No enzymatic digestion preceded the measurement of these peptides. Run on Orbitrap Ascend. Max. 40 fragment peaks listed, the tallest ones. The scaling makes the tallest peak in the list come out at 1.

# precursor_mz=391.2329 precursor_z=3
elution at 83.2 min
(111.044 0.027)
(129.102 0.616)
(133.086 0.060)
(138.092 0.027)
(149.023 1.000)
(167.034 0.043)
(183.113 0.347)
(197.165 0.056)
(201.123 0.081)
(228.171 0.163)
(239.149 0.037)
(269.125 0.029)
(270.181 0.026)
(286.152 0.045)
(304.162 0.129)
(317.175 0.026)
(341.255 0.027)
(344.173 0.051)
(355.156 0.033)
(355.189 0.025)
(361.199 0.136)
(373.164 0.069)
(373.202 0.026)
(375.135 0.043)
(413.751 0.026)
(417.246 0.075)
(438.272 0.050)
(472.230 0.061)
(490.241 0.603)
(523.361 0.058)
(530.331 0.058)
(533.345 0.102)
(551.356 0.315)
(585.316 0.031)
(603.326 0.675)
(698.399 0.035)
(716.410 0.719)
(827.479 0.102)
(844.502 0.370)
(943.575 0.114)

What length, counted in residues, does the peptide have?
Length: 9 residues.

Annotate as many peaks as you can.
361.199 y2 | 490.241 y3 | 603.326 y4 | 716.410 y5 | 844.502 y6 | 943.575 y7 | 344.173 y2-NH3 | 472.230 y3-H2O | 585.316 y4-H2O | 698.399 y5-H2O | 827.479 y6-NH3 | 413.751 y6-H2O 2+ | 438.272 b4-H2O | 551.356 b5-H2O | 201.123 a2 | 228.171 internal VK | 286.152 internal ER | 341.255 internal VKI

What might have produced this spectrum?
- EVVKILERW 99%

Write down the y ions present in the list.
y2, y3, y4, y5, y6 and y7.

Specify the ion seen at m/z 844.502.
The identity of the m/z 844.502 peak is y6: the last 6 residues (KILERW), charge 1+.